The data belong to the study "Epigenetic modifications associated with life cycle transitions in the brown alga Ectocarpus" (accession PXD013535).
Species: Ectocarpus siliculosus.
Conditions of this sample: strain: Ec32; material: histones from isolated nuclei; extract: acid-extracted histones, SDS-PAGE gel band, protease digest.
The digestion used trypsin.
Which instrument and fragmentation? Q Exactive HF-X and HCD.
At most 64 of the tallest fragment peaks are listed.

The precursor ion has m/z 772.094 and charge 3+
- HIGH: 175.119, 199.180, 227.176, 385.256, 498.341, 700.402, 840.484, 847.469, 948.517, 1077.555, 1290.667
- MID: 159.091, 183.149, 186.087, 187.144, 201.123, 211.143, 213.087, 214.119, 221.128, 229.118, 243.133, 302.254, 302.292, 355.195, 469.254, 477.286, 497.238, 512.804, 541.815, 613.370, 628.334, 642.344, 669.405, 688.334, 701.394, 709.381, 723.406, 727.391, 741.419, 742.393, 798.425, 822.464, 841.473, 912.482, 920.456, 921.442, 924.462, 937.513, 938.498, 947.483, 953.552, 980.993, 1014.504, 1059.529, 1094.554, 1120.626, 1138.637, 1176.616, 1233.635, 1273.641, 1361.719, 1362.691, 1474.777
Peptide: ILAGTADVVLAGGVETFSDLPIR
Estimated probability: 99%
PTMs: none | Elemental formula: C104H172N26O33 | Calculated mass: 2313.2580 Da | Species: Ectocarpus siliculosus | Neutral mass: 2313.260 Da | Order taken from the database: A3-D7, P21-I22
Annotation: y1 = 175.119; int LP-CO = 183.149; int AGG = 186.087; a2 = 199.180; int VE-CO = 201.123; int LP = 211.143; int GGV = 214.119; b2 = 227.176; int VE = 229.118; y3 = 385.256; y4 = 498.341; y5 = 613.370; b7 = 642.344; y6 = 700.402; b8-H2O = 723.406; b8 = 741.419; b9-H2O = 822.464; b9 = 840.484; y7 = 847.469; y8 = 948.517; b10 = 953.552; y9-H2O = 1059.529; y9 = 1077.555; b13-H2O = 1120.626; b13 = 1138.637; y10 = 1176.616; y11 = 1233.635; y12-NH3 = 1273.641; y12 = 1290.667; y13 = 1361.719; y14 = 1474.777